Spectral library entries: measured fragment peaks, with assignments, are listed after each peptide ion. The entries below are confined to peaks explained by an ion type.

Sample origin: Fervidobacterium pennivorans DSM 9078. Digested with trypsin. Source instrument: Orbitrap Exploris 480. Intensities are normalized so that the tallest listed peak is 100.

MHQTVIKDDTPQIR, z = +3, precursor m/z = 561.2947
175.119	27	y1
241.111	22	a2
269.107	100	b2
397.166	24	b3
411.224	56	b7-NH3²⁺
486.764	25	y8²⁺
513.315	70	y4
517.613	28	y13³⁺
614.362	64	y5
698.878	31	y12-NH3²⁺
729.384	32	y6
844.417	99	y7
972.509	54	y8
1085.596	25	y9
Reliability: near certain